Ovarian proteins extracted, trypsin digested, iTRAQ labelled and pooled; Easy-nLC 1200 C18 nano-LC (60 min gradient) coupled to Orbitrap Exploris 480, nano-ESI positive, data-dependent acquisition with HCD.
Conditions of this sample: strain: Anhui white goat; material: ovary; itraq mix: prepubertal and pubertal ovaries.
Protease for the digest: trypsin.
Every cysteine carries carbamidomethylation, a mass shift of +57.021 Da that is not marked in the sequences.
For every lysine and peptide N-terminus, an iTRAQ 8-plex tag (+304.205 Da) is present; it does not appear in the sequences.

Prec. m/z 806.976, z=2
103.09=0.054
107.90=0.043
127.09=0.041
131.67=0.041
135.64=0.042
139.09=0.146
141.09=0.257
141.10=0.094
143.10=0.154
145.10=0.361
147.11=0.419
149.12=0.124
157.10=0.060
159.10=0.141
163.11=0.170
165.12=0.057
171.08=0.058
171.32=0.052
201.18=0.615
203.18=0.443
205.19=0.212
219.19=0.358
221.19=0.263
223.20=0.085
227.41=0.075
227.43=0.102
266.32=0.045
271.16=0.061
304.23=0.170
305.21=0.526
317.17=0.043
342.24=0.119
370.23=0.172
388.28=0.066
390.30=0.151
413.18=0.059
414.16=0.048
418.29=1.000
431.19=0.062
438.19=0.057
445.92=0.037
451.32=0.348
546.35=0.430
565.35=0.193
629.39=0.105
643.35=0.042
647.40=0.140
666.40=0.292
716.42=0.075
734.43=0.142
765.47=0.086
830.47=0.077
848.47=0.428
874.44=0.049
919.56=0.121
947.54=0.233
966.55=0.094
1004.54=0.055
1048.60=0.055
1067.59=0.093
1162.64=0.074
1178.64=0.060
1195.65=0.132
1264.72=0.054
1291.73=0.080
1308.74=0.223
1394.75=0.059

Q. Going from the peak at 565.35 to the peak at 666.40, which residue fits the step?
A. Gap 101.05: threonine (T), residue mass 101.05.

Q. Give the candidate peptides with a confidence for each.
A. IQTSNVTNK
Assignment confidence: 99%
Could also be: nothing close

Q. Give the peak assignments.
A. tag ion (305.21) | a1 (390.30) | b1 (418.29) | internal QTSN (431.19) | y1 (451.32) | b2 (546.35) | y2 (565.35) | b3-H2O (629.39) | b3 (647.40) | y3 (666.40) | b4-H2O (716.42) | b4 (734.43) | y4 (765.47) | b5-H2O (830.47) | b5 (848.47) | b6 (947.54) | y6 (966.55) | b7 (1048.60) | y7 (1067.59) | b8 (1162.64) | y8-NH3 (1178.64) | y8 (1195.65)

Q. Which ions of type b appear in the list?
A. b1, b2, b3, b4, b5, b6, b7 and b8.